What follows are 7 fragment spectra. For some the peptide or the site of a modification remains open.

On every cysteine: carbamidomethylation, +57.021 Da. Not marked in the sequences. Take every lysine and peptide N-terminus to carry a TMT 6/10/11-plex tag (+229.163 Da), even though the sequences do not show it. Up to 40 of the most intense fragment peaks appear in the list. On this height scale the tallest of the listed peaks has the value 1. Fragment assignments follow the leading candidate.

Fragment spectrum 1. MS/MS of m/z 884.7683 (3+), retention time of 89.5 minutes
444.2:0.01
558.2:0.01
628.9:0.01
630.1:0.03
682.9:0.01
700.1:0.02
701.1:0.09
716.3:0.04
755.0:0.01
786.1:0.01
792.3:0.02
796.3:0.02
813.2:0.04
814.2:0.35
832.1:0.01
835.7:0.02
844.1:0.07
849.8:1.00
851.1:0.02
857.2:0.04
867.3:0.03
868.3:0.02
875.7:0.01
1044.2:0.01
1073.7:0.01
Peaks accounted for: -
Candidate: no peptide assigned

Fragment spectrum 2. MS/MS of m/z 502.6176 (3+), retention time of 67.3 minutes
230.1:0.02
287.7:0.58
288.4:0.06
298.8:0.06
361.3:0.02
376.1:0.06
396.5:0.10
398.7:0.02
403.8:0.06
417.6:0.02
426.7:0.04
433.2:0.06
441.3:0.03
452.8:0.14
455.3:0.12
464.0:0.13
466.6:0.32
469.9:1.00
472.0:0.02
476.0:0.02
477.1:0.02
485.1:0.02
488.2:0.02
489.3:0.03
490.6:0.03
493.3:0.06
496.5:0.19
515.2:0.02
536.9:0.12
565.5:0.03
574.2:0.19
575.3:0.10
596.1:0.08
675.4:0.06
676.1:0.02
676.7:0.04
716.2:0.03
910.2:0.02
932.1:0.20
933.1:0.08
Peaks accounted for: -
Candidate: unassigned

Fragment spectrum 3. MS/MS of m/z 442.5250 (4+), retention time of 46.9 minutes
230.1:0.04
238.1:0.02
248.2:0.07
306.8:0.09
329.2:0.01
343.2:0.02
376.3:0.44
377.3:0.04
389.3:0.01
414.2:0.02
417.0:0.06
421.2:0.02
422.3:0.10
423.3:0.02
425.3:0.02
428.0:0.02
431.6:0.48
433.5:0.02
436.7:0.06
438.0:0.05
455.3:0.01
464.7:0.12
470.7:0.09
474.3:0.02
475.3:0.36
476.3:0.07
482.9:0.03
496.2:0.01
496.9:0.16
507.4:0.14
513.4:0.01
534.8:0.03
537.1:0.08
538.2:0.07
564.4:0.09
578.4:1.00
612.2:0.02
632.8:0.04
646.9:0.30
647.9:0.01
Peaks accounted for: -
Candidate: unidentified

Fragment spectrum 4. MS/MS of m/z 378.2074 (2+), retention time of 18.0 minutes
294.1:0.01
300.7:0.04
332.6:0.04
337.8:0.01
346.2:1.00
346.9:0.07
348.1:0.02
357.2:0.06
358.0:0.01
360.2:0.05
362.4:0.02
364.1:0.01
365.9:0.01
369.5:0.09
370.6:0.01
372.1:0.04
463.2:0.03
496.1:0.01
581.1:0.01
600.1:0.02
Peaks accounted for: -
Candidate: unassigned

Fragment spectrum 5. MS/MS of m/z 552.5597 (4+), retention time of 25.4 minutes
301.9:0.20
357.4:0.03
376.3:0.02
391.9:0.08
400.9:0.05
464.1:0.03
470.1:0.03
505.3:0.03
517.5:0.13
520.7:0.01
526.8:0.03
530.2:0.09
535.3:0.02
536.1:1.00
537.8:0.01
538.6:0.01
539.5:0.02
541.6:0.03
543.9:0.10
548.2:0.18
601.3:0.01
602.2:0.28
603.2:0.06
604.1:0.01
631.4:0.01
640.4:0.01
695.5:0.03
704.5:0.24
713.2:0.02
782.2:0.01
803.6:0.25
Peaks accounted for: y2 = 505.3; y3 = 602.2; y3++ = 301.9; y5++ = 400.9; y8++ = 543.9; b10++ = 704.5; b12++ = 803.6; b12+++ = 536.1; b10-H2O++ = 695.5; p-H2O++++ = 548.2; y3 13C = 603.2
Candidate: LRVEHEQASQPTPEK
Reliability: 85%
Also possible: n/a
Calculated monoisotopic mass: 2206.2112 Da; Residues the ladder does not order: L1-Q7, A8-Q10, P11-T12, E14-K15

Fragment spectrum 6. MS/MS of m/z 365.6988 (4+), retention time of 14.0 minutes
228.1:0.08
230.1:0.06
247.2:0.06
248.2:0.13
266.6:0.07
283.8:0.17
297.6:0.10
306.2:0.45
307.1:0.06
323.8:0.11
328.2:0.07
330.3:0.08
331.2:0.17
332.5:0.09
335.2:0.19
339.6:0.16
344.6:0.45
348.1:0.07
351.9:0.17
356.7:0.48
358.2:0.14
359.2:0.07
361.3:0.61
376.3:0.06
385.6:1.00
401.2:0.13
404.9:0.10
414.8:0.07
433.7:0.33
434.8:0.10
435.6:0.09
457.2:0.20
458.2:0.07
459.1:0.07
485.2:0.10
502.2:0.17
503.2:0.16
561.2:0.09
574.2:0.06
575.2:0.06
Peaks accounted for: -
Candidate: unassigned

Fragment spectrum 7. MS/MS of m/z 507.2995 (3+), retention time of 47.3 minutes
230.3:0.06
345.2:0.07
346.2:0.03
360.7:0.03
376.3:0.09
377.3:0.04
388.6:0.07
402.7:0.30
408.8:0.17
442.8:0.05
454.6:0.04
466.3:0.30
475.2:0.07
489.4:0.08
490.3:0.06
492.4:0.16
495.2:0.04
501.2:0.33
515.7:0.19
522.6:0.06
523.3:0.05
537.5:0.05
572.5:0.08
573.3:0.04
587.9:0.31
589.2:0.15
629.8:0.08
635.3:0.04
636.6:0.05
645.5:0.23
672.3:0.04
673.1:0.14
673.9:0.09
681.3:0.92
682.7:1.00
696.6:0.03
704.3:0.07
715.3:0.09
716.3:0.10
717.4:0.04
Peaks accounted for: b1 = 345.2; b3 = 501.2; b6++ = 515.7
Candidate: DGVTAKDVTR
Reliability: 65%
Also possible: n/a

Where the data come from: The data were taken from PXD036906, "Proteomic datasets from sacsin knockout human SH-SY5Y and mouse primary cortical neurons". The origin of the sample is Mus musculus. Digestion protease: trypsin. How were the ions fragmented? By CID. Fragment masses are of low resolution, good to about 0.5 m/z.